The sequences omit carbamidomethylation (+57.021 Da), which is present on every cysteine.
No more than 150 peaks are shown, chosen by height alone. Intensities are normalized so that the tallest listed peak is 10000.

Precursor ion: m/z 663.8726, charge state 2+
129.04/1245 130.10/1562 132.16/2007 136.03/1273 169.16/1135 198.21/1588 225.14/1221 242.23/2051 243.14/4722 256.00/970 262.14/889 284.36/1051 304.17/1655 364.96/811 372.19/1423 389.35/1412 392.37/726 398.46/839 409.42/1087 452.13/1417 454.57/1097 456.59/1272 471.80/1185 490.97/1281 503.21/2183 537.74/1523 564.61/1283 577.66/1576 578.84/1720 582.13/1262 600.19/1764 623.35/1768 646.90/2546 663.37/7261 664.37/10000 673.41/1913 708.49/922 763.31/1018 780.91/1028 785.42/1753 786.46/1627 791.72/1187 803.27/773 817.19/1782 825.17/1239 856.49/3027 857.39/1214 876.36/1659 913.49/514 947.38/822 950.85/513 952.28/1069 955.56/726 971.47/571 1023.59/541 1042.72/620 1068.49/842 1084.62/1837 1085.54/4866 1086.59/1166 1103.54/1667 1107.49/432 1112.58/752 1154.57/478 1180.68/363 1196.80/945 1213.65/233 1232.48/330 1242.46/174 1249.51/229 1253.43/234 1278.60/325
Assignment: IQNGQIGILQDK
Confidence: very strong, 99%
Other possibilities: none found
Modifications: none | Monoisotopic mass: 1325.7303 Da | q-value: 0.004 | Source protein: Alpha-mannosidase (man2a1, A0A0R4IVS5) | Species: Danio rerio | Neutral mass: 1325.731 Da
Assignments: 129.04 y(1)-H2O; 225.14 b(2)-NH3; 242.23 b(2); 262.14 y(2); 372.19 y(3)-H2O; 503.21 y(4); 673.41 y(6); 786.46 y(7); 971.47 y(9); 1068.49 y(10)-NH3; 1085.54 y(10); 1086.59 y(10) 13C; 1180.68 b(11); 1213.65 y(11)

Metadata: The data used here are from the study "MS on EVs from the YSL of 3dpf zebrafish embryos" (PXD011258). The sample was prepared from Danio rerio. Sample conditions: material: extracellular vesicles. The digest was prepared with trypsin. How were the spectra acquired? On LTQ Orbitrap, using HCD. Fragment m/z values are accurate only to about 0.5.